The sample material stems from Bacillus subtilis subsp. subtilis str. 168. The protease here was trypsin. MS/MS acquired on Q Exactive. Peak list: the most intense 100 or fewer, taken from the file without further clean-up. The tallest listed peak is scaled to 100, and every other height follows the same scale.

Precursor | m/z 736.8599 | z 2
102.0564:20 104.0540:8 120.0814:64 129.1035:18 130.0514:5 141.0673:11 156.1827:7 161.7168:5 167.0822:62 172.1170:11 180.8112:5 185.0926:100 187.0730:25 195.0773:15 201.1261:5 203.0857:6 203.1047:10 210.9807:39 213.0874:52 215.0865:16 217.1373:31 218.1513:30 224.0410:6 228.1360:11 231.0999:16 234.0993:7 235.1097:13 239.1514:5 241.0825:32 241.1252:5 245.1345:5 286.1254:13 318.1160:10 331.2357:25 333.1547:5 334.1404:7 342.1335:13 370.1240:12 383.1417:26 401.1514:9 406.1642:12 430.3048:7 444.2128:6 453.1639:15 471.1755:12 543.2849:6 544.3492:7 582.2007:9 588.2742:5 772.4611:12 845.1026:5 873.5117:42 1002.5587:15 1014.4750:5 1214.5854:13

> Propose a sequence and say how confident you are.
(pyro)-QEETETDLNVLAK
Reliability: near certain

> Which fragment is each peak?
102.0564  immonium E
129.1035  y1-H2O
201.1261  y2-NH3
213.0874  a2
218.1513  y2
241.0825  b2
331.2357  y3
342.1335  a3
370.1240  b3
430.3048  y4
444.2128  int TDLN
453.1639  b4-H2O
471.1755  b4
544.3492  y5
772.4611  y7
873.5117  y8
1002.5587  y9

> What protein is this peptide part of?
Uncharacterized protein YjoA (yjoA, O34334), residues 71 to 83.

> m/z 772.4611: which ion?
At m/z 772.4611 the ion is y7, which denotes the last 7 residues (DLNVLAK), charge 1+.

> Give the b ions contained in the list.
b2, b3 and b4.

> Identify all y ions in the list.
y2, y3, y4, y5, y7, y8 and y9.